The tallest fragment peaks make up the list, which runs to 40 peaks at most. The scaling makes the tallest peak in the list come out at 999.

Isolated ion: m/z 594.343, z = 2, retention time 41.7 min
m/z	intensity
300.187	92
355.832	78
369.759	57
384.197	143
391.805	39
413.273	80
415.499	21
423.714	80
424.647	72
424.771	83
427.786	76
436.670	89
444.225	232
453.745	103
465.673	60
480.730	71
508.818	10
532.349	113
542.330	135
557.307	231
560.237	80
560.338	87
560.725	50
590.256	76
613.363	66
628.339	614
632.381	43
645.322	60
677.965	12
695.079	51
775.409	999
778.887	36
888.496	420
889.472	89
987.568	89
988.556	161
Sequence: SLVLPIENFR (0.90)
Modifications: none; Elemental formula: C55H90N14O15; Calculated mass: 1186.6710 Da; Cleavages seen: 3 of 9; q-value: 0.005; Measured neutral mass: 1186.671 Da
Fragment annotation:
775.409: y6
888.496: y7
300.187: b3
987.568: y8
413.273: b4

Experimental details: Species of origin: Nicotiana benthamiana. Sample details: material: leaf; treatment: TurboID-EYFP-p14 (bait); extract: streptavidin enrichment of biotinylated proteins; dose: 200 µM biotin; time: 40 h post-infiltration plus 6 h biotin; method: timsTOF Pro 2, DDA. The peptides result from digestion with trypsin.